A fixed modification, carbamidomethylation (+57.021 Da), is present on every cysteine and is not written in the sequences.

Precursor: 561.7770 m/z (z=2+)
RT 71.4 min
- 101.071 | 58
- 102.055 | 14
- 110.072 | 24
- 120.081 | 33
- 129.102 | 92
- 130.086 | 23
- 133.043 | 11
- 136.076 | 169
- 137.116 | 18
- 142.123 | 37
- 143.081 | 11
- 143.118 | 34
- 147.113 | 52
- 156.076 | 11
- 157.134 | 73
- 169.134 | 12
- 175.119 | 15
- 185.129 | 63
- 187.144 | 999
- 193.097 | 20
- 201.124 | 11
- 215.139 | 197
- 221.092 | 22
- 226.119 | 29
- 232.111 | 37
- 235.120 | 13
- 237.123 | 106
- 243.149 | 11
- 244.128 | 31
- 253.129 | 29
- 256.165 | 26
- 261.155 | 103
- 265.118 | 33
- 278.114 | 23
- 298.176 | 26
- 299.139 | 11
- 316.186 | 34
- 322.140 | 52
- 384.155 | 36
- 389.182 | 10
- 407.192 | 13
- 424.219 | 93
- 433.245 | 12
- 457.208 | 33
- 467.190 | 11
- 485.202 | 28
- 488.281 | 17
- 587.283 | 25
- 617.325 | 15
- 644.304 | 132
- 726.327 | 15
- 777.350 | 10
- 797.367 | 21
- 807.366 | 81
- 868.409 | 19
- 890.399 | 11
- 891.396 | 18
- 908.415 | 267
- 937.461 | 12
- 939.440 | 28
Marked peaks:
147.113,y_1
261.155,y_2
424.219,y_3
587.283,y_4
644.304,y_5
807.366,y_6
908.415,y_7
215.139,b_2
316.186,b_3
129.102,y_1-H2O
130.086,y_1-NH3
244.128,y_2-NH3
407.192,y_3-NH3
890.399,y_7-H2O
891.396,y_7-NH3
298.176,b_3-H2O
187.144,a_2
193.097,internal YG-CO
221.092,internal YG
237.123,internal TY-CO
265.118,internal TY
278.114,internal YN
322.140,internal TYG
384.155,internal YGY
485.202,internal TYGY
136.076,immonium Y
Possible sequences:
  TITYGYYNK, confident, 99%
PTMs: none | Calculated mass: 1121.5393 Da | Share of listed intensity explained: 77% | Backbone bonds with an ion: 7 of 8 | Measured neutral mass: 1121.539 Da | Residues the ladder does not order: T1-I2

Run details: Biological source: Homo sapiens. Sample conditions: material: formalin-fixed paraffin-embedded tumor tissue; clinical group: diffuse large B-cell lymphoma; mixed: patient tumor and super-SILAC cell line standard; extract: tryptic peptides, strong anion exchange fractionation. Fragmentation type: HCD.